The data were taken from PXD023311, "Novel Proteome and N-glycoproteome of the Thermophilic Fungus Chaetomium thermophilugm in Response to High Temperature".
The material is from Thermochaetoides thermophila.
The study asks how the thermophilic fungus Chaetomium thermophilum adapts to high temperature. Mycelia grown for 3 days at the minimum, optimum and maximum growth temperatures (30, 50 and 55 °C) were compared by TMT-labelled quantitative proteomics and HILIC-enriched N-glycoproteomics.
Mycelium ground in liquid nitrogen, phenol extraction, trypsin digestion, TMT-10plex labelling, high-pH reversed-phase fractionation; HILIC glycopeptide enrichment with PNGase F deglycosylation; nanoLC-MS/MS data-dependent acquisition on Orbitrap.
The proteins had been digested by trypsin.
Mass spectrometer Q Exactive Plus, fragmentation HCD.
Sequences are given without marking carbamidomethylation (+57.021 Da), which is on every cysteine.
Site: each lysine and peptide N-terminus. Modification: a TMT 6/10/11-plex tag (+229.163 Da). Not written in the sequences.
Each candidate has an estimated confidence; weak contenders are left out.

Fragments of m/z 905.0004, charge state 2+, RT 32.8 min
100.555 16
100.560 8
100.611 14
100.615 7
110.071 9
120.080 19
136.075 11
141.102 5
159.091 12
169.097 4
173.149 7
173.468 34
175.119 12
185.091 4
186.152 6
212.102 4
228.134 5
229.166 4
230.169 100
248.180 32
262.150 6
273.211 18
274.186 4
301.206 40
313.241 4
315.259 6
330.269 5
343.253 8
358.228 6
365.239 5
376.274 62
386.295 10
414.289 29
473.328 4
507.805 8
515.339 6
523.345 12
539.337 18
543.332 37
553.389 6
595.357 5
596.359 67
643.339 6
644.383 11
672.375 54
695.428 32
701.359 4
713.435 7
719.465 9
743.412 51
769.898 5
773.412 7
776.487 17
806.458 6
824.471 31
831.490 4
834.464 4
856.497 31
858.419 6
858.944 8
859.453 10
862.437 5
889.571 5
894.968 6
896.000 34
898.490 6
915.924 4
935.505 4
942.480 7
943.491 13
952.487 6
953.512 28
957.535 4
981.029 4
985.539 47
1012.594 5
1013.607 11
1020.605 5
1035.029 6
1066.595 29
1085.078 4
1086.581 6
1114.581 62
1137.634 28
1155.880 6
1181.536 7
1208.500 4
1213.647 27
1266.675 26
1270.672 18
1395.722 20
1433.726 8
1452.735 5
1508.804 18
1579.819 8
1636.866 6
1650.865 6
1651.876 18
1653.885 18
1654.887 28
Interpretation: ALEEALEEVGYK
Chance of being right: 99%
PTMs: only the fixed ones | Molecular formula: C76[13C]8H135N15[15N]2O26 | Precursor error: -6.1 ppm | Intensity explained: 63% | Bonds covered: 11 of 11 | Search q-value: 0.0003 | Neutral mass: 1807.986 Da | Residues the ladder does not order: none
Marked peaks: {"376.27": "y1", "539.34": "y2", "596.36": "y3", "695.43": "y4", "824.47": "y5", "953.51": "y6", "1066.60": "y7", "1137.63": "y8", "1266.68": "y9", "1395.72": "y10", "1508.80": "y11", "301.21": "b1", "414.29": "b2", "543.33": "b3", "672.38": "b4", "743.41": "b5", "856.50": "b6", "985.54": "b7", "1114.58": "b8", "1213.65": "b9", "1270.67": "b10", "1433.73": "b11", "806.46": "y5-H2O", "935.51": "y6-H2O", "273.21": "a1", "386.30": "a2", "515.34": "a3", "644.38": "a4", "1086.58": "a8", "896.00": "precursor-H2O(2+)", "136.08": "Imm-Y", "230.17": "cleaved tag"}